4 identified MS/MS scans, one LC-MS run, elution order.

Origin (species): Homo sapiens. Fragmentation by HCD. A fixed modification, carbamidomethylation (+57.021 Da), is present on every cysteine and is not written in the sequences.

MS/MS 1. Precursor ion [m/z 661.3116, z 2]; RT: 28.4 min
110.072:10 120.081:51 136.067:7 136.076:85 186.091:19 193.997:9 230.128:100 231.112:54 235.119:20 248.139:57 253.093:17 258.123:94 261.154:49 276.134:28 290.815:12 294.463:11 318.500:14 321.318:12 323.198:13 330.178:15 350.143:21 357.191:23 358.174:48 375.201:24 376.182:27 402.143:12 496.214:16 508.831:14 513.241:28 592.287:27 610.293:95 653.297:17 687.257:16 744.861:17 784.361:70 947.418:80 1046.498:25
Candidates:
  QFVYSSPHDNK - 0.99
Molecular formula: C59H84N16O19
Theoretical neutral mass: 1320.6099 Da
Precursor mass error: -0.9 ppm
Source protein: Serine--tRNA ligase, cytoplasmic (SARS1, P49591)
Order not fixed by the main ion series: Q1-F2, N10-K11
Ions assigned:
imm. H	110.072
imm. F	120.081
imm. Y	136.076
PH internal	235.119
a2	248.139
HD internal	253.093
b2-H2O	258.123
y2	261.154
b2	276.134
PHD internal	350.143
b3-H2O	357.191
b3-NH3	358.174
b3	375.201
y3	376.182
y4-NH3	496.214
y4	513.241
y5-H2O	592.287
y5	610.293
y7	784.361
y8	947.418
y9	1046.498

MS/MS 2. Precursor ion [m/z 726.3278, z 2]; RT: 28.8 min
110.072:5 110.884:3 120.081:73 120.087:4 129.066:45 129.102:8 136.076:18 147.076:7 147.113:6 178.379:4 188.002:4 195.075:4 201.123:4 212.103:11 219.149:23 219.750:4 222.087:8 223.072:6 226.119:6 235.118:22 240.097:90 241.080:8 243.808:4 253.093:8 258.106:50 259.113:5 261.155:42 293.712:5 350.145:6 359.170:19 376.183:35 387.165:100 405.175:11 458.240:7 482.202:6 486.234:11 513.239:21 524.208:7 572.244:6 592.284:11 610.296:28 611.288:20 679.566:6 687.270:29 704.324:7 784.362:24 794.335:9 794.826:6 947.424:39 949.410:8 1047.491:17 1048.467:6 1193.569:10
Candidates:
  EQFVYSSPHDNK selected as M+1 - 0.90
Molecular formula: C64H91N17O22
Theoretical neutral mass: 1449.6525 Da
Source protein: Serine--tRNA ligase, cytoplasmic (SARS1, P49591)
Order not fixed by the main ion series: E1-Q2
Ions assigned:
imm. H	110.072
imm. F	120.081
y1-H2O	129.102
imm. Y	136.076
y1	147.113
PH internal	235.118
b2-H2O	240.097
b2-NH3	241.080
HD internal	253.093
b2	258.106
y2	261.155
PHD internal	350.145
y3	376.183
b3-H2O	387.165
b3	405.175
b4-H2O	486.234
y4	513.239
y5-H2O	592.284
y5	610.296
y7	784.362
y8	947.424
y10	1193.569

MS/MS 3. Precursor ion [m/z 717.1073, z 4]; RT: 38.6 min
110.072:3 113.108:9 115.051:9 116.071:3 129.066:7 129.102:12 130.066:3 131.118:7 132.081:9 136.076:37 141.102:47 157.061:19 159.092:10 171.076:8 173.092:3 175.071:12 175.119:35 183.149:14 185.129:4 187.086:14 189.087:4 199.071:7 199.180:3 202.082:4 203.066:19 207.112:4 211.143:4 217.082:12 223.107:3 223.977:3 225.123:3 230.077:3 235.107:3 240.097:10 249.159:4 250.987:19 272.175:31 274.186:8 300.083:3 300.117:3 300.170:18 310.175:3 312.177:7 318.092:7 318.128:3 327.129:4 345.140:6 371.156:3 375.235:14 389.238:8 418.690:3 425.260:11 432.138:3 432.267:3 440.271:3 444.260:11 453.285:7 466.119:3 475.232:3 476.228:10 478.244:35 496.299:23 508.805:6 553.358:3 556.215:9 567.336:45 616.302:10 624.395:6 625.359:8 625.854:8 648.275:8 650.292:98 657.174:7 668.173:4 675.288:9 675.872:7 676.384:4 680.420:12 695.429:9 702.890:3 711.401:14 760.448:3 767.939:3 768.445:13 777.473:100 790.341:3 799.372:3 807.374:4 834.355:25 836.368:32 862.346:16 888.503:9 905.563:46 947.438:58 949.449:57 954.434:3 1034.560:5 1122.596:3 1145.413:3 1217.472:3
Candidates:
  KSDDNSYDEKYLIATSEQPIAALHR selected as M+1 - 0.90
Molecular formula: C124H194N34O44
Theoretical neutral mass: 2863.3988 Da
Source protein: Serine--tRNA ligase, cytoplasmic (SARS1, P49591)
Order not fixed by the main ion series: K1-Q18
Ions assigned:
imm. H	110.072
imm. Y	136.076
y1	175.119
SDD-H2O internal	300.083
TSE-H2O internal	300.117
y2	312.177
SDD internal	318.092
TSE internal	318.128
SEQ-H2O internal	327.129
SEQ internal	345.140
y7++	389.238
y3	425.260
SDDN internal	432.138
y4	496.299
y5	567.336
y6	680.420
y7-NH3	760.448
y7	777.473
y8-NH3	888.503

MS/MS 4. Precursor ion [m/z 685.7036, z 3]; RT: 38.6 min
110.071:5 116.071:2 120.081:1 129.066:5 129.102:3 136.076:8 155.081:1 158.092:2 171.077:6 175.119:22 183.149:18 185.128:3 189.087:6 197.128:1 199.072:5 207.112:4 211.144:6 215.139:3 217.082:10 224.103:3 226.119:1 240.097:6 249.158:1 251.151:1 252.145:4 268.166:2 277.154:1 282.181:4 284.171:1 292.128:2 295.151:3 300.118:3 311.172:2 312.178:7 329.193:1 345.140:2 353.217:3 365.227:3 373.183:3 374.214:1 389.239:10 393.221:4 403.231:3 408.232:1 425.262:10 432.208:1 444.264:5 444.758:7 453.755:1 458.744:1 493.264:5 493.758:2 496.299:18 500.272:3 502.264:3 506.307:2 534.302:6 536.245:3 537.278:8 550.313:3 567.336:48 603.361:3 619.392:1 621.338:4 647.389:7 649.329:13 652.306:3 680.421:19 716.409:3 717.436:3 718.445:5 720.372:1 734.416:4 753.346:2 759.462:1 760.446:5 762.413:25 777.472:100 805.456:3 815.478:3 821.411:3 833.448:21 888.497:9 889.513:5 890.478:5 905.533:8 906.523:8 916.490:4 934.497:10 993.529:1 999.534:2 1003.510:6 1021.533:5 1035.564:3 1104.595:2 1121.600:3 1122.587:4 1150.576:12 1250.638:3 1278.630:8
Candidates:
  DEKYLIATSEQPIAALHR - 0.99
Molecular formula: C91H147N25O29
Theoretical neutral mass: 2054.0797 Da
Precursor mass error: +4.5 ppm
Source protein: Serine--tRNA ligase, cytoplasmic (SARS1, P49591)
Order not fixed by the main ion series: D1-Y4
Ions assigned:
imm. H	110.071
imm. Y	136.076
y1-NH3	158.092
TS-H2O internal	171.077
y1	175.119
PI-CO internal	183.149
IA internal	185.128
TS internal	189.087
PI internal	211.144
a2	217.082
QP internal	226.119
YL-CO internal	249.158
LH internal	251.151
YL internal	277.154
PIA internal	282.181
y5++	284.171
y2-NH3	295.151
y2	312.178
SEQ internal	345.140
PIAA internal	353.217
y7++	389.239
y3-NH3	408.232
y3	425.262
y8-NH3++	444.758
b8-H2O++	458.744
y4	496.299
b9-H2O++	502.264
b4	536.245
y5-NH3	550.313
y5	567.336
PIAALH internal	603.361
b5	649.329
y6	680.421
y14++	760.446
b6	762.413
y7	777.472
b7	833.448
y8-NH3	888.497
y8	905.533
b8-H2O	916.490
b8	934.497
a9	993.529
b9-H2O	1003.510
b9	1021.533
y10-NH3	1104.595
y10	1121.600
b10	1150.576
b11	1278.630